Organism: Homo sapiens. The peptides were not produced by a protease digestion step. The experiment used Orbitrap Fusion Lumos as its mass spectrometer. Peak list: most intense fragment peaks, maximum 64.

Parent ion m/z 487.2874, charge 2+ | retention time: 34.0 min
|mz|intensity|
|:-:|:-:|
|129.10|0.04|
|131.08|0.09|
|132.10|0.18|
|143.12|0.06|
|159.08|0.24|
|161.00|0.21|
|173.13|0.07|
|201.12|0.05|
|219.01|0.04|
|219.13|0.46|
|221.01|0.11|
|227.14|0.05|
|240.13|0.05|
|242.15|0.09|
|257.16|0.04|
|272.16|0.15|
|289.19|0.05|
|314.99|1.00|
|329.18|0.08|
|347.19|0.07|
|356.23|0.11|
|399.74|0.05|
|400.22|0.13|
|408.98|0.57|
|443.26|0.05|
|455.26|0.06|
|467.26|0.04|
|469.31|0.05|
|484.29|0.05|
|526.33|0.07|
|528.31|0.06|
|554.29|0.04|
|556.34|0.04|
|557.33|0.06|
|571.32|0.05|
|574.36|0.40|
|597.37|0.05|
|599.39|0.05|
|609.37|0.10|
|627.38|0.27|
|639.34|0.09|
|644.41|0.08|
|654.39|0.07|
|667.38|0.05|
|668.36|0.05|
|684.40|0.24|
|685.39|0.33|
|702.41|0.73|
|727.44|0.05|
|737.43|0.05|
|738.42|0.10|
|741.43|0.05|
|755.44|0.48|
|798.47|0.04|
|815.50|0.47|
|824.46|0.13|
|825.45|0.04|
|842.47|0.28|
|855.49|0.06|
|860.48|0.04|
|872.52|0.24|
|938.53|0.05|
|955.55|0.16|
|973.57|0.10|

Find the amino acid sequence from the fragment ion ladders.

The precursor, m/z 487.2874 with charge state 2+, has neutral mass 972.560 Da.

y series, C-terminal end first, starting from the mass of water plus a proton (19.018):
y1 132.10: +113.08 = L/I
y2 219.13: +87.03 = S
y3 347.19: +128.06 = Q
y5 574.36: +227.17 = perhaps K + V (order unknown)
y6 702.41: +128.05 = Q
y7 815.50: +113.09 = L/I
y8 872.52: +57.02 = G
From the last y ion to the whole peptide (MH+): 101.05 = T

b ions, from the N-terminus, starting at a proton (1.007):
b2 159.08: +158.07 = perhaps A + S, or G + T (order unknown)
b3 272.16: +113.08 = L/I
b4 400.22: +128.06 = Q
b5 528.31: +128.09 = K
b6 627.38: +99.07 = V
b7 755.44: +128.06 = Q
b8 842.47: +87.03 = S
The last b ion falls 113.09 short of MH+ minus water, which corresponds to L/I

Matched peptide: TGLQKVQSL. Calculated mass: 972.560 Da. Caveat: nothing in these steps tells L from I.

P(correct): 0.99
Peak annotations:
| m/z | ion |
|---|---|
| 131.08 | a2 |
| 132.10 | y1 |
| 159.08 | b2 |
| 201.12 | y2-H2O |
| 219.13 | y2 |
| 242.15 | internal LQ |
| 257.16 | internal QK |
| 272.16 | b3 |
| 329.18 | y3-H2O |
| 347.19 | y3 |
| 356.23 | internal QKV |
| 399.74 | y7-NH3²⁺ |
| 400.22 | b4 |
| 443.26 | internal KVQS |
| 469.31 | internal LQKV |
| 484.29 | internal QKVQ |
| 528.31 | b5 |
| 556.34 | y5-H2O |
| 557.33 | y5-NH3 |
| 574.36 | y5 |
| 599.39 | a6 |
| 609.37 | b6-H2O |
| 627.38 | b6 |
| 684.40 | y6-H2O |
| 685.39 | y6-NH3 |
| 702.41 | y6 |
| 727.44 | a7 |
| 737.43 | b7-H2O |
| 738.42 | b7-NH3 |
| 755.44 | b7 |
| 798.47 | y7-NH3 |
| 815.50 | y7 |
| 824.46 | b8-H2O |
| 825.45 | b8-NH3 |
| 842.47 | b8 |
| 855.49 | y8-NH3 |
| 872.52 | y8 |
| 973.57 | prec |